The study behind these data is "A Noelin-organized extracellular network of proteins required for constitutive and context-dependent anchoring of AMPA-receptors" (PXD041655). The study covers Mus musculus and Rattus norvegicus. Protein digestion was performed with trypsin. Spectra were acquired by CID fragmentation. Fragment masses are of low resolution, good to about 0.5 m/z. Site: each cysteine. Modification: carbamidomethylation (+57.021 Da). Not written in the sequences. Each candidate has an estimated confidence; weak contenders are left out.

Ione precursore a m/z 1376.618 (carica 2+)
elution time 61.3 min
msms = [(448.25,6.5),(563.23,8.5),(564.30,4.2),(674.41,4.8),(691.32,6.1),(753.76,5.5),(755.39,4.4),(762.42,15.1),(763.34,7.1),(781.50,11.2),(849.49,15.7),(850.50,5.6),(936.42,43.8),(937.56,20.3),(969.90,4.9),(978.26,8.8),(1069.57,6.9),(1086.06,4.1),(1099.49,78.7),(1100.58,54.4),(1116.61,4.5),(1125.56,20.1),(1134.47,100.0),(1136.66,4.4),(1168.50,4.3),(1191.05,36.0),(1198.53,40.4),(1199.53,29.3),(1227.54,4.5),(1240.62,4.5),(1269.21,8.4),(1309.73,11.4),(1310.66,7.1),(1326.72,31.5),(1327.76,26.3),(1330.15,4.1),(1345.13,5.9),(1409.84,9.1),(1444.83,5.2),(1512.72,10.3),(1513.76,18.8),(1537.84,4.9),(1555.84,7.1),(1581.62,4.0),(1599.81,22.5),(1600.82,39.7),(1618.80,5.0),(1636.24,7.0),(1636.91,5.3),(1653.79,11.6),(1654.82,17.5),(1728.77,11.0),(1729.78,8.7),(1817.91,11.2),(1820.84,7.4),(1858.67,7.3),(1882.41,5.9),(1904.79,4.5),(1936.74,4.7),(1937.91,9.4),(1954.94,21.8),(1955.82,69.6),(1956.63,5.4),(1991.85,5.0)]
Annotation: 448.25 y4; 563.23 y5; 691.32 y6; 762.42 y7; 849.49 y8; 936.42 y9; 1099.49 y10; 1198.53 y11; 1326.72 y12; 1512.72 y13; 1599.81 y14; 1728.77 y15; 1954.94 y17; 978.26 y17++; 1134.47 y20++; 1240.62 b12; 1653.79 b15; 674.41 y6-NH3; 1581.62 y14-H2O; 1936.74 y17-H2O; 1937.91 y17-NH3; 781.50 b8-NH3; 1136.66 b11-NH3; 1537.84 b14-NH3; 1636.91 b15-NH3; 1125.56 a11; 564.30 y5 iso1; 763.34 y7 iso1; 850.50 y8 iso1; 937.56 y9 iso1; 1100.58 y10 iso1; 1199.53 y11 iso1; 1327.76 y12 iso1; 1729.78 y15 iso1
Putative IDs:
  [+27.9949]-STGVLPTNPEESWQVYSSAQDSEGR, probability 60%
  other, probability 40%
Measured neutral mass: 2751.221 Da